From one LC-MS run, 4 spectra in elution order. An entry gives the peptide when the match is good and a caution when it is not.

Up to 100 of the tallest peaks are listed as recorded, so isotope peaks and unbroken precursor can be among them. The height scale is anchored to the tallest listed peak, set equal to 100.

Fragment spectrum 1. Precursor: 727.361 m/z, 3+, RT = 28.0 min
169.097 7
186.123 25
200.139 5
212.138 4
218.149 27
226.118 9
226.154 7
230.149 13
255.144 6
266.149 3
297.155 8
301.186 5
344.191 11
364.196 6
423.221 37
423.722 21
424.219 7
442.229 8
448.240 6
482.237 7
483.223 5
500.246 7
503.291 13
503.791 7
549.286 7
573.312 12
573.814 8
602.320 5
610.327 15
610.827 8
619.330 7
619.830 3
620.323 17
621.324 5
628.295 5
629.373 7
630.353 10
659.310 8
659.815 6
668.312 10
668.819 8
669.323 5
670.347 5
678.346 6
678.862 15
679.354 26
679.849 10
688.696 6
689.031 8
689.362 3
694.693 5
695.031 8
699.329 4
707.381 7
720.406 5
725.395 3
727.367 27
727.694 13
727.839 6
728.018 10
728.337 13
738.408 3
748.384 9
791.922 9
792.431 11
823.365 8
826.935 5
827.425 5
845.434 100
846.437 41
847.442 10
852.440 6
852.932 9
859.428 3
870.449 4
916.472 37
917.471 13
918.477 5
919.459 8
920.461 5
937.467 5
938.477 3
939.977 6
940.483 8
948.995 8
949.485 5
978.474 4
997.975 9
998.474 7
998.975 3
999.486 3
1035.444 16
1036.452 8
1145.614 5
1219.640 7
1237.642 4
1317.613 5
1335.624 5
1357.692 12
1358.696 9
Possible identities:
1. GKSASS[Phospho]PKPDTKAPQATTEAK, probability 0.95
Marked peaks:
* 218.149 = y2
* 448.240 = y4
* 549.286 = y5
* 620.323 = y6
* 748.384 = y7
* 845.434 = y8
* 423.221 = y8^2+
* 916.472 = y9
* 1145.614 = y11
* 573.312 = y11^2+
* 1357.692 = y13
* 679.354 = y13^2+
* 791.922 = y15^2+
* 997.975 = y19^2+
* 186.123 = b2
* 344.191 = b4
* 823.365 = b8
* 1035.444 = b10
* 1335.624 = b13
* 668.312 = b13^2+
* 200.139 = y2-H2O
* 602.320 = y6-H2O
* 827.425 = y8-H2O
* 670.347 = y13-H2O^2+
* 948.995 = y19-H3PO4^2+
* 169.097 = b2-NH3
* 255.144 = b3-H2O
* 500.246 = b6-H3PO4
* 725.395 = b8-H3PO4
* 937.467 = b10-H3PO4
* 1237.642 = b13-H3PO4
* 1317.613 = b13-H2O
* 619.330 = b13-H3PO4^2+
* 659.310 = b13-H2O^2+
* 694.693 = p-H3PO4^3+
* 212.138 = internal TK-H2O
* 226.118 = internal PQ
* 226.154 = internal PK
* 230.149 = internal TK
* 297.155 = internal APQ
* 301.186 = internal TKA
* 442.229 = internal KPDT
* 628.295 = internal PQATTE
* 423.722 = y8^2+ isotope
* 573.814 = y11^2+ isotope
* 619.830 = b13-H3PO4^2+ isotope
* 621.324 = y6 isotope
* 659.815 = b13-H2O^2+ isotope
* 668.819 = b13^2+ isotope
* 669.323 = b13^2+ 2nd isotope
* 695.031 = p-H3PO4^3+ isotope
* 846.437 = y8 isotope
* 847.442 = y8 2nd isotope
* 917.471 = y9 isotope
* 918.477 = y9 2nd isotope
* 938.477 = b10-H3PO4 isotope
* 998.474 = y19^2+ isotope
* 998.975 = y19^2+ 2nd isotope
* 1036.452 = b10 isotope
* 1358.696 = y13 isotope

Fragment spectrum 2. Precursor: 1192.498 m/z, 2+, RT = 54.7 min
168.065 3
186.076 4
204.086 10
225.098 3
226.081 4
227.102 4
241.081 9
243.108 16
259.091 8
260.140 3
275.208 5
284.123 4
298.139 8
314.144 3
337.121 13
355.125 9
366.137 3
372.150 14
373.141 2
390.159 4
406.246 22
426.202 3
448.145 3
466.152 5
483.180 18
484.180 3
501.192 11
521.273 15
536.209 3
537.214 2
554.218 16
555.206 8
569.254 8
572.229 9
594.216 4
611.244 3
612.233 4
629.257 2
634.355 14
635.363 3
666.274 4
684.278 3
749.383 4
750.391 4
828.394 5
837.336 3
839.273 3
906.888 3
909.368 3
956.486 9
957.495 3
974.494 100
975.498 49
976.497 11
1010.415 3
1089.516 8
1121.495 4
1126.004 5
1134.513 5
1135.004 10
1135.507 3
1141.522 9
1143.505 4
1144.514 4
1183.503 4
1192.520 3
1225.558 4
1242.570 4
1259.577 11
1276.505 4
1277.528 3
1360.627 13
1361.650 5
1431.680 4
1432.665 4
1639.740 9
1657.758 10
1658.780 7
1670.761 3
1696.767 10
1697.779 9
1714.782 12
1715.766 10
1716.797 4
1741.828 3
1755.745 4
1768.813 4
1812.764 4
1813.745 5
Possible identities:
1. EENQAGPEATTS[Phospho]DPQDLDMKK, probability 0.60
2. EENQAGPEATT[Phospho]SDPQDLDMKK, probability 0.30
3. EENQAGPEAT[Phospho]TSDPQDLDMKK, probability 0.05
Marked peaks, taking the likeliest candidate:
* 275.208 = y2
* 406.246 = y3
* 521.273 = y4
* 634.355 = y5
* 749.383 = y6
* 974.494 = y8
* 1089.516 = y9
* 1755.745 = y15
* 1812.764 = y16
* 906.888 = y16^2+
* 259.091 = b2
* 501.192 = b4
* 572.229 = b5
* 956.486 = y8-H2O
* 1360.627 = y12-H3PO4
* 1431.680 = y13-H3PO4
* 1657.758 = y15-H3PO4
* 1714.782 = y16-H3PO4
* 241.081 = b2-H2O
* 355.125 = b3-H2O
* 483.180 = b4-H2O
* 554.218 = b5-H2O
* 555.206 = b5-NH3
* 611.244 = b6-H2O
* 837.336 = b8-H2O
* 1143.505 = p-H3PO4^2+
* 227.102 = internal PE
* 243.108 = internal NQ
* 260.140 = internal MK
* 284.123 = internal GPE
* 298.139 = internal PEA
* 314.144 = internal NQA
* 372.150 = internal ENQ
* 569.254 = internal PQDLD
* 484.180 = b4-H2O isotope
* 635.363 = y5 isotope
* 750.391 = y6 isotope
* 957.495 = y8-H2O isotope
* 975.498 = y8 isotope
* 976.497 = y8 2nd isotope

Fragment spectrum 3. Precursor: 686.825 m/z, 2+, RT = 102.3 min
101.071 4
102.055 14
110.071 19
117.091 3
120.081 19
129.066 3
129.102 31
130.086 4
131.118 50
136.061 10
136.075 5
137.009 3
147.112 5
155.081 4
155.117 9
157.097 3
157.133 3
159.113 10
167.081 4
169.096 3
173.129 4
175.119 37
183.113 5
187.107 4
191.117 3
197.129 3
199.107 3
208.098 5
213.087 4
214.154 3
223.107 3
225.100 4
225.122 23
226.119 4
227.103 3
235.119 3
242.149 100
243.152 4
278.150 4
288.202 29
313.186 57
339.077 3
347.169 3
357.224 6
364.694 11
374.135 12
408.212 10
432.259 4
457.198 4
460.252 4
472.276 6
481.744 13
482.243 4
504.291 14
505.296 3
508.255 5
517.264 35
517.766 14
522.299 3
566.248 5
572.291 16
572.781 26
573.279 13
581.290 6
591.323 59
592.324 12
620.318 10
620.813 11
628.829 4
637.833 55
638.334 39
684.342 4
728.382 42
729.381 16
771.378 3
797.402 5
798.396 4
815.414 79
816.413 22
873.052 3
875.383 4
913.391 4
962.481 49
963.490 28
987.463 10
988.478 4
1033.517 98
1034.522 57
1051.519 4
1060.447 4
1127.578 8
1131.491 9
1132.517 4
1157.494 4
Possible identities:
1. LQAFSHSFS[Phospho]IR, probability 0.95
2. LQAFSHS[Phospho]FSIR, probability 0.05
Marked peaks, taking the likeliest candidate:
* 175.119 = y1
* 288.202 = y2
* 913.391 = y7
* 457.198 = y7^2+
* 1060.447 = y8
* 1131.491 = y9
* 566.248 = y9^2+
* 242.149 = b2
* 313.186 = b3
* 460.252 = b4
* 684.342 = b6
* 771.378 = b7
* 357.224 = y3-H3PO4
* 504.291 = y4-H3PO4
* 591.323 = y5-H3PO4
* 728.382 = y6-H3PO4
* 364.694 = y6-H3PO4^2+
* 815.414 = y7-H3PO4
* 408.212 = y7-H3PO4^2+
* 962.481 = y8-H3PO4
* 481.744 = y8-H3PO4^2+
* 1033.517 = y9-H3PO4
* 517.264 = y9-H3PO4^2+
* 581.290 = y10-H3PO4^2+
* 225.122 = b2-NH3
* 987.463 = b9-H3PO4
* 214.154 = a2
* 432.259 = a4
* 637.833 = p-H3PO4^2+
* 347.169 = internal QAF
* 101.071 = imm(Q)
* 110.071 = imm(H)
* 120.081 = imm(F)
* 243.152 = b2 isotope
* 482.243 = y8-H3PO4^2+ isotope
* 505.296 = y4-H3PO4 isotope
* 517.766 = y9-H3PO4^2+ isotope
* 592.324 = y5-H3PO4 isotope
* 638.334 = p-H3PO4^2+ isotope
* 729.381 = y6-H3PO4 isotope
* 816.413 = y7-H3PO4 isotope
* 963.490 = y8-H3PO4 isotope
* 1034.522 = y9-H3PO4 isotope

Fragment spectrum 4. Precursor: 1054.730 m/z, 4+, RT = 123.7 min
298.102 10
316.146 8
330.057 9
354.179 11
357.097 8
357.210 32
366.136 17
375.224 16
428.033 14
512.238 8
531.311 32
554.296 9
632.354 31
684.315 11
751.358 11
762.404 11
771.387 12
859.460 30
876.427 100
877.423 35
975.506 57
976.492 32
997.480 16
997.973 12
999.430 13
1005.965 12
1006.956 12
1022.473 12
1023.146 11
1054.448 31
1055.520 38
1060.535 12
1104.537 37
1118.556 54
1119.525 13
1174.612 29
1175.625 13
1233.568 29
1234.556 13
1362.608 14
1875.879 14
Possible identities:
1. FKVQGEAVSNIQENTQT[Phospho]PTVQEESEEEEVDETGVEVK, probability 0.50
2. FKVQGEAVSNIQENTQTPTVQEES[Phospho]EEEEVDETGVEVK, probability 0.20
3. FKVQGEAVSNIQENT[Phospho]QTPTVQEESEEEEVDETGVEVK, probability 0.10
4. FKVQGEAVSNIQENTQTPT[Phospho]VQEESEEEEVDETGVEVK, probability 0.10
Marked peaks, taking the likeliest candidate:
* 375.224 = y3
* 531.311 = y5
* 632.354 = y6
* 876.427 = y8
* 975.506 = y9
* 1104.537 = y10
* 1233.568 = y11
* 1362.608 = y12
* 859.460 = b8
* 1060.535 = b10
* 357.210 = y3-H2O
* 684.315 = internal PTVQEE
* 877.423 = y8 isotope

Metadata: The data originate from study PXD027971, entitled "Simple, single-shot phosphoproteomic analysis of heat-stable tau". Species in the dataset: Macaca mulatta and Rattus norvegicus. Experimental condition: material: dorsolateral prefrontal cortex; time: 7 years of age; age group: young; extract: heat-stable fraction, TiO2 phosphopeptide enrichment. Enzymatic digestion was performed using trypsin. Which instrument? Q Exactive.